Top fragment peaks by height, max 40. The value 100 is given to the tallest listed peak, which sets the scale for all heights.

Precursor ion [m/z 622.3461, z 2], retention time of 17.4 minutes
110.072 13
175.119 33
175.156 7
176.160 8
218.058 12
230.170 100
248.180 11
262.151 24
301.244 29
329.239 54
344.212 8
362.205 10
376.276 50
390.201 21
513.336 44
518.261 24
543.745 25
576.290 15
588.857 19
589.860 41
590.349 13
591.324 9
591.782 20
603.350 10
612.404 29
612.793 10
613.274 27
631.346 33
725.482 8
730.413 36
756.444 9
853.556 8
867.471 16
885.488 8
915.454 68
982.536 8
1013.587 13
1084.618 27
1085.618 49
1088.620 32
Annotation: 175.119 [y(1) +R], 262.151 [y(2) +S], 915.454 [y(9)], 329.239 [b(1) +(tmt)-V], 756.444 [b(6)], 982.536 [b(8) +PE], 301.244 [a(1)], 230.170 [intact tag]
Proposed peptides:
#1 (tmt)-VPTTGAPESR	highly likely, 90%
PTMs: a TMT 6/10/11-plex tag on the N-terminus
Formula: C50[13C]4H91N14[15N]O18
Calculated mass: 1242.6771 Da
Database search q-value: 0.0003
Residues whose order the peaks leave open: P2-A6, P7-E8

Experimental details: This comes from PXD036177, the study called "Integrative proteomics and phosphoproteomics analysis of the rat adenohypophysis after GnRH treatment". Sampled organism(s): Rattus norvegicus. Conditions of this sample: material: adenohypophysis; multiplexed conditions: negative control and GnRH (gonadorelin) treated. Protease: trypsin. Setup: Q Exactive HF, HCD.